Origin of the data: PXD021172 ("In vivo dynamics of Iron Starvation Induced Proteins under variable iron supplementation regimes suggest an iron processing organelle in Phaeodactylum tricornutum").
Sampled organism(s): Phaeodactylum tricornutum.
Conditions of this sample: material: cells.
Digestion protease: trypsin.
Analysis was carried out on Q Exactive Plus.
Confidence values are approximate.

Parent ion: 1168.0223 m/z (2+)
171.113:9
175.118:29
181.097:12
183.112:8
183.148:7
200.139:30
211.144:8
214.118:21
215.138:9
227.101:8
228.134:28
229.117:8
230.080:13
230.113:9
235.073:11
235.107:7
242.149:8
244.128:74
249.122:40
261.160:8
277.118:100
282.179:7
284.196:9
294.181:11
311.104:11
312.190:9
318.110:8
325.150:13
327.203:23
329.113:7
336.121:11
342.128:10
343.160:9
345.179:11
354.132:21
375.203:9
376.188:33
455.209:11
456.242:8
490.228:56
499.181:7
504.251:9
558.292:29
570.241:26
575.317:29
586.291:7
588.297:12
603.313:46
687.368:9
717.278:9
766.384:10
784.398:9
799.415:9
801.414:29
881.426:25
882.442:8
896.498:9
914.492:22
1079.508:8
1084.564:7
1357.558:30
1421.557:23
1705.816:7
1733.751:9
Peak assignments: 354.132 y3, 277.118 b2, 376.188 b3, 490.228 b4, 603.313 b5, 801.414 b7, 914.492 b8, 336.121 y3-18, 499.181 y4-18, 586.291 b5-17, 249.122 a2, 575.317 a5, 294.181 int(IPT-18), 312.190 int(IPT), 325.150 int(EVN-18), 327.203 int(VNI), 342.128 int(PDE), 343.160 int(EVN), 456.242 int(EVNI), 570.241 int(PDEID), 717.278 int(PDEIDM(+15.99))
Top hit: FEVNIPTLPDEIDM(+15.99)STYM(+15.99)ST
Assignment confidence: good
Formula: C101H155N21O38S2; Mass error: +0.7 ppm; Intensity explained: 47%; Cleavages seen: 7 of 19; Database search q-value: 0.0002; From protein: RNA helicase (helicase_5, B7GEM2); Organism: Phaeodactylum tricornutum; Neutral mass: 2334.030 Da; Order taken from the database: F1-E2, P6-T7, P9-Y17, M18-T20